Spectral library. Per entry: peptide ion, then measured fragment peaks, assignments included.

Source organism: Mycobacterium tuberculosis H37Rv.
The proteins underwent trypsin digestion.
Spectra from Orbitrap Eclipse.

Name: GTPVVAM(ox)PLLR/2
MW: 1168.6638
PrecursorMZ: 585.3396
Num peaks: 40
129.102 31
133.064 27
147.113 13
157.134 18
169.134 68
173.128 29
175.119 26 y1
181.656 20
185.091 18
185.129 15
185.165 17
197.129 44
201.123 22
238.119 13 b3-18
260.197 13
272.172 23
287.105 19
296.197 27 int. PVV
301.187 18
498.343 30 y4
506.306 54 y9^2
640.326 18
645.378 23 y5
652.414 29 y6-64
676.372 13
716.414 60 y6
751.484 48 y7-64
752.498 15
769.355 20
770.354 24
798.912 19
815.483 100 y7
855.415 59
887.503 15
899.512 15
914.547 19 y8
947.614 16
968.489 21
1011.604 13 y9
1055.525 20
ID confidence: 99%

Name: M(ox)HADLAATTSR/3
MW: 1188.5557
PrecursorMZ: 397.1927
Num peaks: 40
110.071 44 imm. H
120.081 47
129.102 57
130.086 22
136.076 66
147.113 24
155.119 18
158.093 44 y1-17
175.119 100 y1
186.636 19
199.181 30
219.117 21
221.103 32 b2-64
235.119 48
245.125 30 y2-17
274.188 57
285.101 32 b2
334.199 20
352.123 25
363.200 60 y3
389.179 27
400.231 29
407.169 21 b4-64
446.262 28
464.247 81 y4
465.257 27
471.168 95 b4
485.211 21
502.230 52
503.229 65
517.276 30 y5-18
535.283 57 y5
563.301 18
567.226 25
584.253 31 b5
616.314 34
680.310 27
734.113 18
765.631 19
998.397 19
ID confidence: 99%

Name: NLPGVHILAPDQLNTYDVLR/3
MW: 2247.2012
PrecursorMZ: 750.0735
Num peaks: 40
155.118 11
175.119 16 y1
183.113 17
200.140 100 a2
228.135 19 b2
251.151 8 int. HI
341.147 26 int. PDQ
387.273 19 y3
391.210 24 int. PGVH
459.266 10
502.300 17 y4
504.295 27 int. PGVHI
514.782 14
617.378 27 int. PGVHIL
656.372 10
665.363 35 y5
667.345 13 y11^2
688.416 54
731.422 10 b7
766.410 40 y6
840.496 15
844.502 9 b8
854.485 14
862.445 12 y7-18
863.430 27 y7-17
880.455 94 y7
900.495 13
915.542 35 b9
917.526 9
993.536 32 y8
1002.538 14 y18-17^2
1011.045 25 y18^2
1028.553 18 b19-18^2
1064.533 9
1104.569 11 y9-17
1121.587 10 y9
1127.622 9 b11
1255.681 14 b12
1333.672 28 y11
1404.707 10 y12
ID confidence: 99%